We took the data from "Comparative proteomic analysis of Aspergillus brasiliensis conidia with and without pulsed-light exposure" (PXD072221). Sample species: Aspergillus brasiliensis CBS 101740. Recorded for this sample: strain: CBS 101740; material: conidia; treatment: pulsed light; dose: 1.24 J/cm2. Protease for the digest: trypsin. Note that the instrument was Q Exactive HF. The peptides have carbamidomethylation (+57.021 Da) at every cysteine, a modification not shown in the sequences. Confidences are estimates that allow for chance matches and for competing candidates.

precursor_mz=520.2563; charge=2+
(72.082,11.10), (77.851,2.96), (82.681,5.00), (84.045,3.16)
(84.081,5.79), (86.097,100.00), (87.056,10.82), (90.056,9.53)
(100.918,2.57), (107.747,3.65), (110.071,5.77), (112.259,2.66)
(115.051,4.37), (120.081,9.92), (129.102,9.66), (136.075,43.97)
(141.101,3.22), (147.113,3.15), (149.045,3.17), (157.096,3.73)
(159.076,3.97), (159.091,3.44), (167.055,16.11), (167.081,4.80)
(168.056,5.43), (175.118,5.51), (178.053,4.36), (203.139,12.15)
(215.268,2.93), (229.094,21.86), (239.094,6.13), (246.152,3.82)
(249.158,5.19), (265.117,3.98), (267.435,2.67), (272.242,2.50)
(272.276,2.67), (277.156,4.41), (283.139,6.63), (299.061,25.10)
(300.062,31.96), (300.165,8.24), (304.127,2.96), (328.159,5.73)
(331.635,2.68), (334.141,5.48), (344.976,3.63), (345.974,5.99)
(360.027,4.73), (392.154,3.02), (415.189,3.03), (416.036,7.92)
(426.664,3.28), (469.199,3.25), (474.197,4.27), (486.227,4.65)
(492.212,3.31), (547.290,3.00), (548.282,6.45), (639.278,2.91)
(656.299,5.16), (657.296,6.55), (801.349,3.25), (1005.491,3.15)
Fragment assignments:
  90.056 y1+
  203.139 y2+
  115.051 b2+
  229.094 b3+
  328.159 b4+
  415.189 b5+
  486.227 b6+
  469.199 b6-NH3+
  656.299 b8-H2O+
  657.296 b8-NH3+
  87.056 a2+
  300.165 a4+
  159.076 SA internal
  249.158 YI-CO internal
  265.117 TY internal
  277.156 YI internal
  72.082 imm. V
  86.097 imm. L/I
  136.075 imm. Y
Likeliest peptide: GGNVSASTYIA
Match confidence: 99%
Mods: none
Molecular formula: C44H70N12O17
Monoisotopic mass: 1038.4982 Da
Precursor mass error: -0.1 ppm
Matched intensity: 51%
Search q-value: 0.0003
Source protein: 6-phosphogluconate dehydrogenase, decarboxylating (ASPBRDRAFT_70964, A0A1L9V0W5)
Protein positions: 498-508
Precursor neutral mass: 1038.498 Da